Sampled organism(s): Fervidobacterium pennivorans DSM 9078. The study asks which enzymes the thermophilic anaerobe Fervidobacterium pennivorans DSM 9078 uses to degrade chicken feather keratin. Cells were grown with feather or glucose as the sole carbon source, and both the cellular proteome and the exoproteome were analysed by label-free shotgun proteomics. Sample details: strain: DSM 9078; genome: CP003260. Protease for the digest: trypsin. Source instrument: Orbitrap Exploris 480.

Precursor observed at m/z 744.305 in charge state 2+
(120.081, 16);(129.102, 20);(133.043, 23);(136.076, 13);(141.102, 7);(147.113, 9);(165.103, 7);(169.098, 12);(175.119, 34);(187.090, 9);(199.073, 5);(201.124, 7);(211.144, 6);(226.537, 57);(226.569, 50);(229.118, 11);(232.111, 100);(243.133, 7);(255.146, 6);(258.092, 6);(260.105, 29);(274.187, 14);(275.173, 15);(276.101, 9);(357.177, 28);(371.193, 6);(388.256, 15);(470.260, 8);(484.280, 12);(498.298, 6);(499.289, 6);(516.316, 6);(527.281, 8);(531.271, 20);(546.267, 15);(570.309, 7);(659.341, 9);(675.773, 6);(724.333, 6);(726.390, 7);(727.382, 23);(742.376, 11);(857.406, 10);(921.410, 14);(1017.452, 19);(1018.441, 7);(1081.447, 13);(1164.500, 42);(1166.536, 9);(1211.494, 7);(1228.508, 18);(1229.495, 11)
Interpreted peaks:
175.12 → y1
546.27 → y4
659.34 → y5
921.41 → y7
1081.45 → y8
1228.51 → y9
260.11 → b2
857.41 → y7-64
1211.49 → y9-17
133.04 → a1
232.11 → a2
120.08 → imm. F
Best hit: C(cam)VFC(cam)DM(ox)INQER (confidence 0.99)
Mods: carbamidomethylation on C1, carbamidomethylation on C4 and oxidation on M6
Molecular formula: C59H94N18O21S3
Calculated monoisotopic mass: 1486.6003 Da
Cleavages seen: 6 of 10
Protein: Galactose-1-phosphate uridylyltransferase (Ferpe_0462, H9UAQ8)
Species: Fervidobacterium pennivorans
Order not shown by the fragments: C1-V2, D5-M6, N8-E10